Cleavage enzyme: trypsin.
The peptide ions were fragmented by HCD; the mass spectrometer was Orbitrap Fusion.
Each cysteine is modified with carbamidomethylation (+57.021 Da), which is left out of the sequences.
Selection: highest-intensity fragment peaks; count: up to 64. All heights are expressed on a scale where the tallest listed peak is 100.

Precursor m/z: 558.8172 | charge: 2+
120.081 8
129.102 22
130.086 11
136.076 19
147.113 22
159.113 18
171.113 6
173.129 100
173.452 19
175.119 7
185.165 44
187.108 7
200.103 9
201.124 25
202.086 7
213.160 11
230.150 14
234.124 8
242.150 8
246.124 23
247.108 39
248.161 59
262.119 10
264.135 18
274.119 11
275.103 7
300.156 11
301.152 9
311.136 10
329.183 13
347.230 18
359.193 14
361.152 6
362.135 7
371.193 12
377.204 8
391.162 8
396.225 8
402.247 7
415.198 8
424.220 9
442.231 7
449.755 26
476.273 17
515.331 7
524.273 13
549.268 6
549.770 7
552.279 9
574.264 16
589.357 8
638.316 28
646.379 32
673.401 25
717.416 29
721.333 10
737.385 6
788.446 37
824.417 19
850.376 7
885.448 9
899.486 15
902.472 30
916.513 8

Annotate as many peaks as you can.
147.113 y1 +K | 248.161 y2 +T | 347.230 y3 +V | 476.273 y4 +E | 589.357 y5 +L | 646.379 y6 +G | 717.416 y7 +A | 788.446 y8 +A | 916.513 y9 +Q | 201.124 b2 +SL | 329.183 b3 +Q | 129.102 y1-H2O | 130.086 y1-NH3 | 230.150 y2-H2O | 899.486 y9-NH3 | 449.755 y9-H2O++ | 173.129 a2 | 171.113 int GL | 200.103 int QA | 242.150 int LQ | 300.156 int GLE | 371.193 int AGLE

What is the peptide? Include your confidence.
SLQAAGLEVTK
Reliability: 0.99
Apparently also in the isolation window: QYSVNFETK, charge 2, m/z 558.27; its peaks: 377.204 y3 | 524.273 y4 | 638.316 y5 | 737.385 y6 | 824.417 y7